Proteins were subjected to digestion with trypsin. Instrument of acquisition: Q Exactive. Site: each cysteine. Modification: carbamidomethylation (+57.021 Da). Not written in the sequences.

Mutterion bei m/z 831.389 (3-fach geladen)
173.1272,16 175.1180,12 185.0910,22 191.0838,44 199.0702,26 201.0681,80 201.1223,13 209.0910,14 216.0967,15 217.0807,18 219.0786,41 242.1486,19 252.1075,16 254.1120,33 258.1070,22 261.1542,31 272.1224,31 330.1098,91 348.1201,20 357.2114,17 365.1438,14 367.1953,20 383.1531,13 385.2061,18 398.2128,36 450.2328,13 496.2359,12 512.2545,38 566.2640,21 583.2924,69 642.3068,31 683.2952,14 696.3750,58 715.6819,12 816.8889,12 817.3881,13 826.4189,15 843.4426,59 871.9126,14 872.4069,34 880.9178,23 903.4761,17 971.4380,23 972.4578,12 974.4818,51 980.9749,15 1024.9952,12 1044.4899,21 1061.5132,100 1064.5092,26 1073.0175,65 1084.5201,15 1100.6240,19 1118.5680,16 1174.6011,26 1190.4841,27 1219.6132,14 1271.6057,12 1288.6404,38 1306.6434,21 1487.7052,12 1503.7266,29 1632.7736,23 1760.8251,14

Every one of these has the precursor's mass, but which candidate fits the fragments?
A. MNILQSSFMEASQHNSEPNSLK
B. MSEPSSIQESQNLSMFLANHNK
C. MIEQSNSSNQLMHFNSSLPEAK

Answer: B, MSEPSSIQESQNLSMFLANHNK.

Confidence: 99%
Interpreted peaks: y9+ at 1061.5132, b3-H2O+ at 330.1098, b2-H2O+ at 201.0681, y5+ at 583.2924, y19++ at 1073.0175, y7+ at 843.4426, y6+ at 696.3750, y8+ at 974.4818, a2+ at 191.0838, b2+ at 219.0786, y11+ at 1288.6404, y4+ at 512.2545, y3+ at 398.2128, y15-NH3++ at 872.4069, internal PSS-H2O at 254.1120, internal PSS at 272.1224, y2+ at 261.1542, internal PSSIQE at 642.3068, y13+ at 1503.7266, internal SE-H2O at 199.0702, y10+ at 1174.6011, y19-NH3++ at 1064.5092, y14+ at 1632.7736, y15++ at 880.9178, internal QE at 258.1070, internal PS at 185.0910, y5-NH3+ at 566.2640, y9-NH3+ at 1044.4899, b3+ at 348.1201, internal IQ at 242.1486, internal SE at 217.0807, internal PSSI at 385.2061, internal NH at 252.1075, internal SI-CO at 173.1272, y7-NH3+ at 826.4189, y17++ at 980.9749, internal SQ at 216.0967, y15-H2O++ at 871.9126, y15+ at 1760.8251, internal SI at 201.1223, y14++ M+1 at 817.3881, y11-NH3+ at 1271.6057, y19+++ at 715.6819, y17-NH3++ at 972.4578, y14++ at 816.8889